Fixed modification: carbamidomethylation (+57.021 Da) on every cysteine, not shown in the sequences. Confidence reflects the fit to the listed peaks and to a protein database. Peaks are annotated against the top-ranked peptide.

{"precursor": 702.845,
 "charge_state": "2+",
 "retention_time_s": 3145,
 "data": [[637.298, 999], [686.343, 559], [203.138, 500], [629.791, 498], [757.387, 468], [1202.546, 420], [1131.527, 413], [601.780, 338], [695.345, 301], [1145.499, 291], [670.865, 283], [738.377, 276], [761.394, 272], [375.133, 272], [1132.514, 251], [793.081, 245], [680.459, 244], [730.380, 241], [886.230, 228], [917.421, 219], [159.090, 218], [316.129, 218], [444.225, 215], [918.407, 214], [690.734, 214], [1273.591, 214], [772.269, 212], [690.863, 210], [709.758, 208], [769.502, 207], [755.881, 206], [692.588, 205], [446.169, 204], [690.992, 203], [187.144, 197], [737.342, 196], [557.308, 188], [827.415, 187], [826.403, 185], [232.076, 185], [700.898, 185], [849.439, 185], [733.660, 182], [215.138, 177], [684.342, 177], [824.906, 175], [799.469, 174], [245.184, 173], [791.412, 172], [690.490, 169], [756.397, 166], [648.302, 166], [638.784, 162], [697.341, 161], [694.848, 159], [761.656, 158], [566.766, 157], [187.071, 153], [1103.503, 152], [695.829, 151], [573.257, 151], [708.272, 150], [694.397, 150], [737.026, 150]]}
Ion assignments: y2 = 203.138, y6 = 648.302, b3 = 444.225, b4 = 557.308, b5 = 686.343, b6 = 757.387, b7 = 917.421, b9 = 1131.527, b10 = 1202.546, b10^2 = 601.780, b11 = 1273.591, b11^2 = 637.298, int. CVD = 375.133, int. ACVD = 446.169, immonium W = 159.090
Candidate: KWELEACVDAAL 0.99
Theoretical neutral mass: 1403.6755 Da; Explained intensity: 35%; Protein match: Mesothelin (MSLN, Q13421); Location: 320-331; Order not shown by the fragments: K1-E3, V8-D9

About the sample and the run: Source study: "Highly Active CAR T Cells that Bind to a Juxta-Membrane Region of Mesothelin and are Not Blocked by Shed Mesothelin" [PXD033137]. Species sampled: Homo sapiens. Conditions of this sample: material: ascites fluid; extract: anti-mesothelin immunoaffinity purified shed mesothelin, trypsin digest; fraction: fraction 5. Proteins were digested with trypsin. The spectra were recorded on Orbitrap Fusion.